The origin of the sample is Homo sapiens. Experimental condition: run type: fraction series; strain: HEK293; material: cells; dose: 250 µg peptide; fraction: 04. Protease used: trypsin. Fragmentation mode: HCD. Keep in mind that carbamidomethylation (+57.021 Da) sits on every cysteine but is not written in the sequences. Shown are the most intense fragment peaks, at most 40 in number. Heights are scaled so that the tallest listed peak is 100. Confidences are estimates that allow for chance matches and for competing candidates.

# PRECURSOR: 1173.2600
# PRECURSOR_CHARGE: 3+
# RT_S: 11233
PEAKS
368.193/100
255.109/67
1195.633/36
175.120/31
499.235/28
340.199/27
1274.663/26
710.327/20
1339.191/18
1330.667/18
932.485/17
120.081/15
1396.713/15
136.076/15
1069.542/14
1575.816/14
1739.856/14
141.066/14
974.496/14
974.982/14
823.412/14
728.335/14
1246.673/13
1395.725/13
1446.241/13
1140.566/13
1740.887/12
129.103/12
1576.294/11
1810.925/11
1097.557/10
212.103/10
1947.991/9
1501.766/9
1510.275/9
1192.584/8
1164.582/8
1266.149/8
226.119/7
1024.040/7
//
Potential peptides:
1. (+43.01)-PNLMQTLEGTPVFVHAGPFANIAHGNSSIIADR (very strong)
Modifications: carbamylation on the N-terminus
Theoretical neutral mass: 3516.7572 Da
Bonds covered: 17 of 32
From protein: C-1-tetrahydrofolate synthase, cytoplasmic (MTHFD1, P11586)
Species: Homo sapiens
Precursor neutral mass: 3516.758 Da
Stretches of unproven order: G9-T10, P11-V12, A16-I22, G25-D32
Fragment ions: 120.081: immonium F | 141.066: b1 | 175.120: y1 | 226.119: int(AGP) | 255.109: b2 | 340.199: a3 | 368.193: b3 | 499.235: b4 | 710.327: b6-H2O | 728.335: b6 | 823.412: b7-H2O | 932.485: y9 | 974.496: y19²⁺ | 1024.040: y20²⁺ | 1069.542: y10 | 1097.557: y21²⁺ | 1140.566: y11 | 1195.633: y23²⁺ | 1266.149: y25-NH3²⁺ | 1274.663: y25²⁺ | 1330.667: y26-NH3²⁺ | 1339.191: y26²⁺ | 1395.725: y27²⁺ | 1446.241: y28²⁺ | 1501.766: y29-NH3²⁺ | 1510.275: y29²⁺ | 1575.816: y30²⁺ | 1810.925: y18 | 1947.991: y19